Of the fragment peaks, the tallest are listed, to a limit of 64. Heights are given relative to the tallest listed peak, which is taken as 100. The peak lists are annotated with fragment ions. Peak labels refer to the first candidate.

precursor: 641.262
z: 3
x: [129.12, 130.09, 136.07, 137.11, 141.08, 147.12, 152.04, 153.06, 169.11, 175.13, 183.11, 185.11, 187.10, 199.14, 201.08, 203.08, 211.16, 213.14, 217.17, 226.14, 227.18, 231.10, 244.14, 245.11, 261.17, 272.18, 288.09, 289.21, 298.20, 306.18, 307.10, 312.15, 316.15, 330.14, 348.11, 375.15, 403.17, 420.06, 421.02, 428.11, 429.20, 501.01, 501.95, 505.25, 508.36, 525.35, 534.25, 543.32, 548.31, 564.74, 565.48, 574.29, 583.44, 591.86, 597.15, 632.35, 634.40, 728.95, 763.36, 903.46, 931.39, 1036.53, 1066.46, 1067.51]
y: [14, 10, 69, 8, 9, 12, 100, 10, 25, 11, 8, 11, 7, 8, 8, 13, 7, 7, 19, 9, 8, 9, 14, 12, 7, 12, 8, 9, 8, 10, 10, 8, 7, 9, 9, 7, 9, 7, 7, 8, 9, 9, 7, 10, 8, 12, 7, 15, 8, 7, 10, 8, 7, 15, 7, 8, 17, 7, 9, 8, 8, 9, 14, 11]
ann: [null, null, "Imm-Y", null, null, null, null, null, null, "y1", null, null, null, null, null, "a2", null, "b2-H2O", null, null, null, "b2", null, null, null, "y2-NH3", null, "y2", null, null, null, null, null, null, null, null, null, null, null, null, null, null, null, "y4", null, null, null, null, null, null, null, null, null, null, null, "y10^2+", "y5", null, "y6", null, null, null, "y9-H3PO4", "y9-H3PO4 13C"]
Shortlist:
#1 TEEGEIVYS[+79.9663]AEESENR [very likely]
Protein match: Heterogeneous nuclear ribonucleoprotein L-like (Hnrnpll, Q921F4); Observed mass: 1920.764 Da; Residues the ladder does not order: T1-E2, E3-I6, V7-A10, S13-E14

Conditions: Species of origin: Mus musculus. Spectra from Orbitrap Fusion Lumos. Expect fragment mass errors of up to 0.5 m/z.